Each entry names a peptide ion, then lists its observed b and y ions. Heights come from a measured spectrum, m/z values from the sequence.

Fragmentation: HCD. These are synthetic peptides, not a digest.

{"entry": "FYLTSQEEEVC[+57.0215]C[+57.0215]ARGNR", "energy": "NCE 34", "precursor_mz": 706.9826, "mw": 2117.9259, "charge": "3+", "mz": [175.119, 289.162, 311.139, 346.183, 424.223, 447.195, 496.729, 525.271, 561.251, 625.772, 690.293, 754.322, 797.839, 848.362, 887.382, 893.383, 904.904, 986.436, 992.451, 1121.494], "intensity": [13, 2, 39, 7, 3, 5, 13, 2, 15, 22, 20, 18, 72, 100, 2, 1, 97, 15, 1, 2], "ion": ["y1", "y2", "b2", "y3", "b3", "y7++", "y8++", "b4", "y9++", "y10++", "y11++", "y12++", "y13++", "y14++", "b14++", "y7", "y15++", "y16++", "y8", "y9"]}

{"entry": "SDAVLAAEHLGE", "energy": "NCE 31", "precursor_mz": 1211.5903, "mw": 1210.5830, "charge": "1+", "mz": [274.103, 318.166, 373.172, 455.225, 486.256, 557.293, 584.267, 628.330, 655.305, 726.342, 757.373, 839.426, 894.432, 938.494, 1007.516, 1009.531, 1064.537], "intensity": [21, 5, 25, 84, 16, 30, 25, 28, 26, 27, 35, 19, 100, 5, 65, 10, 18], "ion": ["b3", "y3", "b4", "y4", "b5", "b6", "y5", "b7", "y6", "y7", "b8", "y8", "b9", "y9", "b10", "y10", "b11"]}

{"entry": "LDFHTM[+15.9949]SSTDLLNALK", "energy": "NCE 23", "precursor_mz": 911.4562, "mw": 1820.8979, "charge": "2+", "mz": [147.113, 229.118, 260.197, 331.234, 445.277, 513.246, 558.361, 576.237, 614.293, 632.779, 671.445, 689.321, 723.867, 746.343, 761.329, 781.861, 786.472, 797.401, 838.403, 848.361, 854.914, 887.520, 935.393, 974.552, 1036.440, 1061.584, 1151.467, 1208.619, 1309.667, 1377.635, 1491.678, 1562.716, 1675.800], "intensity": [7, 1, 9, 6, 10, 18, 5, 1, 12, 3, 11, 3, 29, 7, 8, 21, 2, 100, 4, 3, 6, 5, 1, 8, 2, 11, 7, 11, 20, 7, 2, 5, 4], "ion": ["y1", "b2", "y2", "y3", "y4", "b4", "y5", "b10++", "b5", "b11++", "y6", "b12++", "y13++", "b13++", "b6", "b14++", "y7", "y14++", "b15++", "b7", "y15++", "y8", "b8", "y9", "b9", "y10", "b10", "y11", "y12", "b12", "b13", "b14", "b15"]}

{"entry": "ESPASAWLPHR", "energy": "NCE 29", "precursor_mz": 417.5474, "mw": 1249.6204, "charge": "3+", "mz": [175.119, 205.119, 217.082, 261.661, 312.178, 354.701, 390.219, 409.231, 433.735, 469.254, 517.780, 522.315, 543.241, 708.394, 729.320, 779.431, 866.463, 937.500], "intensity": [19, 21, 5, 2, 9, 2, 3, 100, 2, 4, 3, 17, 1, 13, 1, 6, 15, 7], "ion": ["y1", "y3++", "b2", "y4++", "y2", "y5++", "y6++", "y3", "y7++", "y8++", "y9++", "y4", "b6", "y5", "b7", "y6", "y7", "y8"]}

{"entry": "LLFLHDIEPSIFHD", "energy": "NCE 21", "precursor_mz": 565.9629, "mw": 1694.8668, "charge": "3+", "mz": [227.175, 271.104, 358.174, 370.211, 374.244, 418.172, 422.695, 426.753, 491.274, 531.256, 539.800, 583.316, 605.280, 618.288, 624.387, 661.822, 715.341, 735.357, 739.414, 791.899, 844.384, 852.498, 957.468, 981.540, 1072.495, 1165.625], "intensity": [27, 4, 60, 2, 1, 6, 1, 3, 24, 3, 2, 1, 9, 6, 1, 6, 57, 100, 5, 17, 4, 9, 1, 22, 2, 1], "ion": ["b2", "y2", "y6++", "b6++", "b3", "y3", "y7++", "b7++", "b8++", "y4", "b9++", "b10++", "y10++", "y5", "b5", "y11++", "y6", "y12++", "b6", "y13++", "y7", "b7", "y8", "b8", "y9", "b10"]}

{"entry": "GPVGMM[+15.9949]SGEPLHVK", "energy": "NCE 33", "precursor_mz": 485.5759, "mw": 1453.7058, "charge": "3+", "mz": [147.113, 155.081, 246.181, 254.150, 297.192, 311.171, 383.240, 442.212, 496.324, 507.258, 572.778, 589.247, 593.377, 601.289, 650.823, 722.420, 733.301, 779.441, 866.473, 1013.508], "intensity": [36, 82, 19, 18, 55, 11, 27, 17, 10, 18, 7, 5, 100, 16, 14, 6, 7, 15, 27, 4], "ion": ["y1", "b2", "y2", "b3", "y5++", "b4", "y3", "b5", "y4", "y9++", "y10++", "b6", "y5", "y11++", "y12++", "y6", "b8", "y7", "y8", "y9"]}

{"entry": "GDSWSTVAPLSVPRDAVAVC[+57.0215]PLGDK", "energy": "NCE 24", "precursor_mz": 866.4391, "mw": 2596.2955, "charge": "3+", "mz": [147.113, 173.056, 260.088, 262.140, 319.161, 446.167, 529.298, 533.199, 634.247, 650.838, 689.329, 699.364, 733.315, 748.898, 788.397, 792.414, 804.352, 820.407, 848.956, 859.434, 869.942, 897.483, 901.405, 933.001, 958.503, 982.535, 1014.489, 1029.540, 1033.059, 1076.575, 1101.521, 1144.567, 1169.615, 1200.589, 1213.131, 1226.102, 1397.721], "intensity": [1, 1, 3, 1, 1, 4, 4, 4, 3, 1, 4, 8, 6, 4, 1, 3, 4, 1, 1, 3, 1, 78, 1, 100, 1, 35, 1, 1, 33, 48, 1, 1, 2, 1, 1, 1, 1], "ion": ["y1", "b2", "b3", "y2", "y3", "b4", "y5", "b5", "b6", "y12++", "y6", "y13++", "b7", "y14++", "y7", "y15++", "b8", "b16++", "y16++", "y8", "b17++", "y17++", "b9", "y18++", "y9", "y19++", "b10", "y10", "y20++", "y21++", "b11", "y11", "y22++", "b12", "y23++", "b24++", "y13"]}

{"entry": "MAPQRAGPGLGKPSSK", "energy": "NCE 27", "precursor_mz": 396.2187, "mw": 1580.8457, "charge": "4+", "mz": [147.113, 203.085, 209.618, 234.145, 321.177, 358.719, 418.230, 428.246, 435.756, 460.597, 484.276, 577.836, 584.297, 603.346, 641.865, 690.391, 716.430, 773.452], "intensity": [11, 10, 4, 3, 2, 3, 19, 3, 2, 100, 17, 3, 2, 11, 12, 4, 2, 3], "ion": ["y1", "b2", "y4++", "y2", "y3", "y7++", "y4", "y13+++", "y9++", "y14+++", "y15+++", "y12++", "b5", "y6", "y13++", "y14++", "y7", "y8"]}

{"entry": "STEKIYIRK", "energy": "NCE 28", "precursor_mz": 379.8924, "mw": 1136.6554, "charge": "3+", "mz": [147.113, 189.087, 208.653, 290.184, 303.214, 346.726, 410.774, 416.298, 446.225, 475.295, 496.282, 525.819, 559.309, 579.361, 692.445, 722.372, 820.540], "intensity": [11, 14, 2, 11, 15, 7, 38, 45, 5, 48, 2, 61, 8, 100, 79, 3, 12], "ion": ["y1", "b2", "y3++", "y4++", "y2", "y5++", "y6++", "y3", "b4", "y7++", "b8++", "y8++", "b5", "y4", "y5", "b6", "y6"]}

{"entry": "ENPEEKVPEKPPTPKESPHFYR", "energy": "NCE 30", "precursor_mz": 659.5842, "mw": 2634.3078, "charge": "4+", "mz": [175.119, 244.093, 311.658, 360.185, 403.701, 485.251, 485.917, 528.616, 580.796, 603.981, 622.310, 631.320, 637.004, 679.702, 679.846, 719.362, 722.716, 728.373, 792.420, 798.081, 806.394, 826.394, 905.468, 935.437, 955.002, 1160.585], "intensity": [6, 20, 4, 6, 5, 11, 100, 4, 22, 23, 7, 8, 4, 5, 13, 14, 8, 95, 16, 70, 9, 11, 43, 6, 8, 8], "ion": ["y1", "b2", "y4++", "y5++", "y6++", "y3", "y12+++", "y13+++", "y9++", "y15+++", "y4", "y10++", "y16+++", "y17+++", "y11++", "y5", "y18+++", "y12++", "y13++", "y20+++", "y6", "b7", "y15++", "y7", "y16++", "y9"]}

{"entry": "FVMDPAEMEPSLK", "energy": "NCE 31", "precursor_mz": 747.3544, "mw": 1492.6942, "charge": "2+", "mz": [147.113, 247.144, 260.197, 347.229, 378.185, 444.282, 493.212, 501.252, 558.766, 573.324, 661.301, 704.365, 790.344, 833.407, 904.444, 1001.497, 1116.524, 1247.565, 1346.633], "intensity": [5, 66, 6, 4, 4, 69, 9, 46, 3, 9, 1, 18, 1, 17, 16, 100, 26, 36, 2], "ion": ["y1", "b2", "y2", "y3", "b3", "y4", "b4", "y9++", "y10++", "y5", "b6", "y6", "b7", "y7", "y8", "y9", "y10", "y11", "y12"]}

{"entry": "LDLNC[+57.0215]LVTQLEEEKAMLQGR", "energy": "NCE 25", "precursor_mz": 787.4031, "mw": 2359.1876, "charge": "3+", "mz": [229.118, 342.202, 456.245, 473.283, 531.274, 595.795, 604.324, 616.276, 652.337, 675.361, 716.367, 729.360, 766.891, 816.425, 828.428, 872.967, 929.476, 944.463, 952.982, 1010.004, 1061.541, 1066.546, 1124.059], "intensity": [23, 13, 15, 6, 8, 6, 4, 10, 47, 7, 11, 6, 100, 85, 6, 64, 3, 3, 80, 62, 4, 31, 14], "ion": ["b2", "b3", "b4", "y4", "y9++", "y10++", "y5", "b5", "y11++", "y6", "y12++", "b6", "y13++", "y14++", "b7", "y15++", "b8", "b16++", "y16++", "y17++", "y9", "y18++", "y19++"]}

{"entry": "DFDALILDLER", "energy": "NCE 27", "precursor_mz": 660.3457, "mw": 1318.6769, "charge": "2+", "mz": [263.103, 378.130, 417.246, 449.167, 532.273, 562.251, 645.357, 675.335, 758.441, 871.525, 942.562, 1057.589], "intensity": [30, 50, 13, 46, 29, 42, 75, 14, 100, 47, 21, 37], "ion": ["b2", "b3", "y3", "b4", "y4", "b5", "y5", "b6", "y6", "y7", "y8", "y9"]}

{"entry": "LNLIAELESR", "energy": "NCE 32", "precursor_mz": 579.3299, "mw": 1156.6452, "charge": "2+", "mz": [175.119, 228.134, 262.151, 341.218, 391.194, 409.224, 454.302, 504.278, 525.340, 633.320, 654.382, 704.357, 817.441, 930.525, 1044.568], "intensity": [4, 92, 12, 41, 5, 1, 2, 15, 1, 20, 1, 100, 53, 35, 6], "ion": ["y1", "b2", "y2", "b3", "y3", "y7++", "b4", "y4", "b5", "y5", "b6", "y6", "y7", "y8", "y9"]}